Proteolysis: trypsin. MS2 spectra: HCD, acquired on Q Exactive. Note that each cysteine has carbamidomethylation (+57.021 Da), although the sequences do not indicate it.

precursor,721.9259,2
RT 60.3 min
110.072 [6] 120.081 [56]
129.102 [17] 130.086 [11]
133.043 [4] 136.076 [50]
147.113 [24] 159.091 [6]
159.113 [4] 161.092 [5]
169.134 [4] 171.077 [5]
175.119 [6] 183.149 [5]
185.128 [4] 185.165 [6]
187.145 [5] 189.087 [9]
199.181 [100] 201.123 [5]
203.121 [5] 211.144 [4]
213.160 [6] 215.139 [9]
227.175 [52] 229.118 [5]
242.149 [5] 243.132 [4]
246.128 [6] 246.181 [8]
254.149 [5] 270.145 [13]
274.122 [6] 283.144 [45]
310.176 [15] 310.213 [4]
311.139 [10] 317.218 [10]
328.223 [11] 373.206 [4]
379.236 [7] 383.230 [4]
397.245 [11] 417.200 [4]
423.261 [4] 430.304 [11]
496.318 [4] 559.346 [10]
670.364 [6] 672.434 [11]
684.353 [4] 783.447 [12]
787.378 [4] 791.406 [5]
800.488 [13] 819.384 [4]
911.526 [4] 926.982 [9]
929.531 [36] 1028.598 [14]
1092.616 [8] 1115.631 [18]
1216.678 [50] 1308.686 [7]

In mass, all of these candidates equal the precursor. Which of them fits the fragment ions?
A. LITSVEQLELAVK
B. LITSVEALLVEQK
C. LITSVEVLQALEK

Pick A, LITSVEQLELAVK.

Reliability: high, 99%
Marked peaks: y1-H2O at 129.102, y1-NH3 at 130.086, y1 at 147.113, int. TS-CO at 161.092, int. TS-H2O at 171.077, int. LA at 185.128, int. IT-CO at 187.145, int. TS at 189.087, a2 at 199.181, int. VE-CO at 201.123, int. IT at 215.139, b2 at 227.175, int. VE at 229.118, int. QL at 242.149, int. LE at 243.132, y2 at 246.181, b3-H2O at 310.213, y3 at 317.218, b3 at 328.223, b4-H2O at 397.245, int. TSVE at 417.200, y4 at 430.304, b5-H2O at 496.318, y5 at 559.346, y6 at 672.434, y7 at 800.488, y8-H2O at 911.526, y8 at 929.531, y9 at 1028.598, y10 at 1115.631, y11 at 1216.678